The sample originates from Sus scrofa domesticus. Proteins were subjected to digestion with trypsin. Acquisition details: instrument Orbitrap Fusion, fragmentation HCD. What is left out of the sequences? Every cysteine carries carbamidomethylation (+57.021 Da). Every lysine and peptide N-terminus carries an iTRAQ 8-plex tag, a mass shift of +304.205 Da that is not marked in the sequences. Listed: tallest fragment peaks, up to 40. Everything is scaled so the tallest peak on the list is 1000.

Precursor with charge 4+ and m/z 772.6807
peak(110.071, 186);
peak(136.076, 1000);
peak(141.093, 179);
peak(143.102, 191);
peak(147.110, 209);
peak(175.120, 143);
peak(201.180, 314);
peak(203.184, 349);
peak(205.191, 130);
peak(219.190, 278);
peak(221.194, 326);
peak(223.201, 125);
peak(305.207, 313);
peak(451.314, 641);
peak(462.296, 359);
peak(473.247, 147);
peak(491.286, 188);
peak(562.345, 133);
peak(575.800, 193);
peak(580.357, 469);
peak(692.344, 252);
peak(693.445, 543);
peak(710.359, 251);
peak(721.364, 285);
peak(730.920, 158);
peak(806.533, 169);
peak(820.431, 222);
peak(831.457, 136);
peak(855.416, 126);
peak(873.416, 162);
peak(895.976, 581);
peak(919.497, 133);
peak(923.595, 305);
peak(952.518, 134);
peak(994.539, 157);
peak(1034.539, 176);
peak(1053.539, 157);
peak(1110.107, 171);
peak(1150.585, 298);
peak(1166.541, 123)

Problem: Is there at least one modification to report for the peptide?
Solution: None to report.

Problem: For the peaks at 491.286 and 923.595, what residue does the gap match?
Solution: Between the peaks lies a gap of 432.309, matching lysine (K) with an iTRAQ 8-plex tag, for which the residue mass is 432.300.

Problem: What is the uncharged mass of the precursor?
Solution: First m/z − 1.00728, then × 4: 3086.694 Da.

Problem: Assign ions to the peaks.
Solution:
136.076 imm(Y)
451.314 y1
462.296 b2++
491.286 b1
562.345 y2-H2O
580.357 y2
693.445 y3
730.920 b7++
806.533 y4
831.457 b10++
895.976 b11++
923.595 b2
952.518 b12++
994.539 b13-NH3++
1034.539 y16++

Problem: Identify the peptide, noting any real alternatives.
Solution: {"WKPPLDDGGSEITNYIIEK": "99%"}

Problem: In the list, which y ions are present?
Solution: y1, y2, y3, y4 and y16.